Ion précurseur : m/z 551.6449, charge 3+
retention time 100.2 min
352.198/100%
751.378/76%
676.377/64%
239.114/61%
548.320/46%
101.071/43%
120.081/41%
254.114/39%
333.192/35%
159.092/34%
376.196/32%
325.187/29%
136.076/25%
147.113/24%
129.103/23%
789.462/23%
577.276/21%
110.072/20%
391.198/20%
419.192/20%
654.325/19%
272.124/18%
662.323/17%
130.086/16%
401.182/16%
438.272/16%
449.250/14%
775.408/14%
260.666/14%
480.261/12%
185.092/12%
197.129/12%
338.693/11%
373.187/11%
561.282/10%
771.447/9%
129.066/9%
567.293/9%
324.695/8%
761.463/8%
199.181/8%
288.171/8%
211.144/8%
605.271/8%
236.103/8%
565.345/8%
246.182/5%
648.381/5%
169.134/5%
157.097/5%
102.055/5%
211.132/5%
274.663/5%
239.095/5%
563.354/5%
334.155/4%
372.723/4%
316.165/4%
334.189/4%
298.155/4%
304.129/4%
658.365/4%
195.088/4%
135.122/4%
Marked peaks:
101.071,imm Q
110.072,imm H
120.081,imm F
129.103,y1-H2O
130.086,y1-NH3
147.113,y1
157.097,internal PS-CO
159.092,imm W
169.134,internal PV-CO
185.092,internal PS
197.129,internal PV
211.144,internal LP
239.114,b2
254.114,internal PSS-H2O
272.124,internal PSS
274.663,b5++
316.165,y2-NH3
325.187,internal PVQ
333.192,y2
334.155,internal FW
334.189,b3-H2O
338.693,b6++
352.198,b3
376.196,y6++
419.192,internal PSSF
438.272,internal LPVQ
449.250,b4
480.261,y3
548.320,b5
567.293,y4
605.271,internal PSSFW
648.381,a6
654.325,y5
658.365,b6-H2O
676.377,b6
751.378,y6
761.463,a7
771.447,b7-H2O
789.462,b7
Match: THLPVQLLPSSFWK
Probability correct: 0.99
Mods: none
Molecular formula: C80H121N19O19
Calculated mass: 1651.9086 Da
Precursor mass error: +2.6 ppm
Explained intensity: 79%
Cleavages seen: 12 of 13
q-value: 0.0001
Protein match: Sulfotransferase 1 family member D1 (Sult1d1, Q3UZZ6)
Taxon: Mus musculus
Measured neutral mass: 1651.913 Da

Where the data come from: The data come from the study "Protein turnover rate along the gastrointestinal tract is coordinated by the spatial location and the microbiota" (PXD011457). In terms of species, the sample is from Mus musculus. Recorded for this sample: fraction: SAX fraction pH 3. Digested with trypsin. Method used for fragmentation: HCD.